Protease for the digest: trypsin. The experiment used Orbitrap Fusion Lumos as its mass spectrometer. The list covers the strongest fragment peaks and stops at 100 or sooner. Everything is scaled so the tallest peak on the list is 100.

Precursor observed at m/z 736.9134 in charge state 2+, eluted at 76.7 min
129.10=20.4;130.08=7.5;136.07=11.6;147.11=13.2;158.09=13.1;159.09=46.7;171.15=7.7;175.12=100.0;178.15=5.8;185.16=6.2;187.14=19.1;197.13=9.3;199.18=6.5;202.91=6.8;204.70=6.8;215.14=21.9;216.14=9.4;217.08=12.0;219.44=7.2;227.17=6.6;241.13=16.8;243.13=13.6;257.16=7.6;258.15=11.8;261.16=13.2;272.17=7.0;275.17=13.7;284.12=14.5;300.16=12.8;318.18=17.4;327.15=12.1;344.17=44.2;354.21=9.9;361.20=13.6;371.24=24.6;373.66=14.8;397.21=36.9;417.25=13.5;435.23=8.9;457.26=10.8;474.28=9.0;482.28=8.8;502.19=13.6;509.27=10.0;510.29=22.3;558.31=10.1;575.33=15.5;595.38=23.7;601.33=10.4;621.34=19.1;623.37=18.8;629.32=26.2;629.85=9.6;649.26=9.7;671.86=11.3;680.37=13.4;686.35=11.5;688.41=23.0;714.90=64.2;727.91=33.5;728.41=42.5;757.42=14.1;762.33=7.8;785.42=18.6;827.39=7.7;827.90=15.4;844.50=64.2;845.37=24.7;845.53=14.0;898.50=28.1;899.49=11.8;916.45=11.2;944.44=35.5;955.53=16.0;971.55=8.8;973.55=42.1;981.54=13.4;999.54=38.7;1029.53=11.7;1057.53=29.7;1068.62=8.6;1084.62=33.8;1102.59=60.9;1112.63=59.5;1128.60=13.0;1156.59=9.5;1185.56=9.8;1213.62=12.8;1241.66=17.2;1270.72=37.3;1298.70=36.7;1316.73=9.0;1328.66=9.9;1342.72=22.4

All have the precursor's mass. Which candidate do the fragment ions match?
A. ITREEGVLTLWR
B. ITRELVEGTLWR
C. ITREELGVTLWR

A, ITREEGVLTLWR. Counting the matched b and y ions gives 19 for A, 14 for B and 16 for C.

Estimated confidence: 99%
Interpreted peaks:
ion	m/z
y1	175.12
y7	844.50
y9	1102.59
b10	1112.63
imm W	159.09
y2-NH3	344.17
precursor-NH3^2+	728.41
y8	973.55
b9	999.54
a11	1270.72
b11	1298.70
precursor-H2O^2+	727.91
b8	898.50
b5	629.32
b3	371.24
y5	688.41
y11-NH3	1342.72
b2	215.14
y10-NH3^2+	621.34
a2	187.14
b7	785.42
y10-NH3	1241.66
y8-H2O	955.53
y4	575.33
a7	757.42
y2	361.20
b9-H2O	981.54
y11^2+	680.37
y1-NH3	158.09
b6	686.35
y11-NH3^2+	671.86
y3-NH3	457.26
a5	601.33
y4-NH3	558.31
b3-NH3	354.21
y10^2+	629.85
b2-H2O	197.13
y3	474.28
a9	971.55